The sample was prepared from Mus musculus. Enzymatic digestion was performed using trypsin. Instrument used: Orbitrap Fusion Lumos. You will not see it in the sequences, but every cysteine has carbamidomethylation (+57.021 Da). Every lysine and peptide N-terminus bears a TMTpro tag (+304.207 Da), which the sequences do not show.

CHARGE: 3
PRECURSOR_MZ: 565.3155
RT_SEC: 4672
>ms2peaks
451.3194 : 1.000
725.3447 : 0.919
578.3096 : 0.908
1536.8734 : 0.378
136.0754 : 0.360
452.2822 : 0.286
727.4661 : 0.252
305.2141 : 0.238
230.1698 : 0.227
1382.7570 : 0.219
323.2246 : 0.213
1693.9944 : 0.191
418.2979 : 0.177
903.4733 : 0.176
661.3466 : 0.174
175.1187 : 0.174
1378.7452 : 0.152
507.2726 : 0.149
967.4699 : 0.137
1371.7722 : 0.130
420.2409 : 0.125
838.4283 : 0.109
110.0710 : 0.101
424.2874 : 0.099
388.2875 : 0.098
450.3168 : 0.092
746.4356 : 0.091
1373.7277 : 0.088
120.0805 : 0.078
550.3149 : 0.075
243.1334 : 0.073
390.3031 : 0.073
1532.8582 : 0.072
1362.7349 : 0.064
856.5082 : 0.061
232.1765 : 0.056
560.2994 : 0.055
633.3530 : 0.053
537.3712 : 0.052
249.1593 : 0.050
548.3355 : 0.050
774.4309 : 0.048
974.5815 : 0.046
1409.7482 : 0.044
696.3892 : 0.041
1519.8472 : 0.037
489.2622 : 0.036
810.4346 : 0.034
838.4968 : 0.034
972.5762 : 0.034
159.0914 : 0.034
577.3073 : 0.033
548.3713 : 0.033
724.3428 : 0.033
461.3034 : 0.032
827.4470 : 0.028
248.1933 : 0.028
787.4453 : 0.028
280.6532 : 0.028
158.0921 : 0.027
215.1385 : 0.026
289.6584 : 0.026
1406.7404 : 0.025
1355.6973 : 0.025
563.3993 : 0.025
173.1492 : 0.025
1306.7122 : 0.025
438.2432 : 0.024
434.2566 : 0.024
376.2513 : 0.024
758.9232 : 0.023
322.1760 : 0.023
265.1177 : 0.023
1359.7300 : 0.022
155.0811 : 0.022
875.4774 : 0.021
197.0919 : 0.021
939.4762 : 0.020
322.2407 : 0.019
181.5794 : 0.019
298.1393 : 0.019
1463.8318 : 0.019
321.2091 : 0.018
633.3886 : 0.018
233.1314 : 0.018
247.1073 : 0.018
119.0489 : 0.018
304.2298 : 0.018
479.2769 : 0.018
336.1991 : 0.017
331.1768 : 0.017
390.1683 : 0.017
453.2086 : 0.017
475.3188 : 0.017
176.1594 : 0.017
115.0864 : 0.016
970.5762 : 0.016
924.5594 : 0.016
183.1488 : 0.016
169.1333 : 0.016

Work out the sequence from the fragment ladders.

The 3+ precursor at m/z 565.3155 corresponds to a neutral mass of 1692.925 Da.

Here is the y series, read from the C-terminus and starting from water plus a proton (19.018):
y1 451.3194: +432.3016 = K(+304.21)
y3 727.4661: +276.1467 = possibly L/I + Y
y4 856.5082: +129.0421 = E
Spacing between the final y ion and MH+: 837.42 = a gap of unknown composition

b ladder, starting at 1.007 for a proton, read from the N-terminus:
b1 420.2409: +419.2336 = D with the terminal +304.21
b2 507.2726: +87.0317 = S
b3 578.3096: +71.0370 = A
b4 725.3447: +147.0351 = M(+15.99)
b5 838.4283: +113.0836 = L/I
b6 967.4699: +129.0416 = E
Last b -> MH+ - H2O (whole peptide): 708.45 = a gap of unknown composition

What the steps support is DSAM(ox)LE[276.1467 Da]K; they leave the rest open. Mass does not tell L from I, so L stands for either.

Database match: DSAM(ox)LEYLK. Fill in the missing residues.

The gap of 276.1467 is YL, calculated 276.147.
Whole peptide: calculated 1692.925 Da, measured 1692.925.

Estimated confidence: 0.99
Peak identities: y1 at 451.3194, b4 at 725.3447, b3 at 578.3096, imm Y at 136.0754, y3 at 727.4661, tag ion at 305.2141, b6-CH4SO at 903.4733, b4-CH4SO at 661.3466, b2 at 507.2726, b6 at 967.4699, b1 at 420.2409, b5 at 838.4283, a3 at 550.3149, LE internal at 243.1334, y4 at 856.5082, b3-H2O at 560.2994, b5-CH4SO at 774.4309, b2-H2O at 489.2622, a5 at 810.4346, y4-H2O at 838.4968, LE-CO internal at 215.1385, a6 at 939.4762, a2 at 479.2769, M(ox)LE internal at 390.1683